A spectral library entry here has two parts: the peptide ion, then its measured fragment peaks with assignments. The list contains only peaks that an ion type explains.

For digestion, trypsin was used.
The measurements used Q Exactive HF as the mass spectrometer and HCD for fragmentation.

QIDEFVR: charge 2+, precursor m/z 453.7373
101.071 2 a1
102.055 4 imm(E)
120.081 3 imm(F)
158.092 2 y1-NH3
175.120 31 y1
214.155 22 a2
217.082 8 internal-DE-CO
224.140 10 b2-H2O
225.123 10 b2-NH3
242.150 2 b2
245.077 23 internal-DE
257.161 4 y2-NH3
274.187 21 y2
324.161 3 y5-H2O++
339.165 4 b3-H2O
340.151 4 b3-NH3
392.146 3 internal-DEF
421.256 51 y3
444.732 66 precursor-H2O++
468.206 3 b4-H2O
532.289 11 y4-H2O
550.299 30 y4
615.277 3 b5-H2O
647.312 8 y5-H2O
648.295 2 y5-NH3
665.325 100 y5
778.411 4 y6
Match probability: 0.95
Also possible: QLDEFVR (0.05)

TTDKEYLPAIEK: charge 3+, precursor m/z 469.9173
129.102 32 y1-H2O
130.087 22 y1-NH3
136.076 36 imm(Y)
141.102 11 internal-PA-CO
147.113 24 y1
157.134 4 internal-AI-CO
169.097 31 internal-PA
175.108 9 a2
185.094 3 b2-H2O
185.129 3 internal-AI
203.103 11 b2
215.138 4 internal-IE-CO
243.136 3 internal-IE
244.129 4 internal-DK
258.146 16 y2-H2O
276.155 21 y2
279.168 48 y5++
282.182 20 internal-LPA
389.243 17 y3
411.223 18 internal-PAIE
446.224 4 b4
460.274 23 y4
536.234 2 internal-DKEY
557.258 6 b5-H2O
557.330 100 y5
575.263 11 b5
720.318 4 b6-H2O
738.329 48 b6
851.408 2 b7
Match probability: 0.99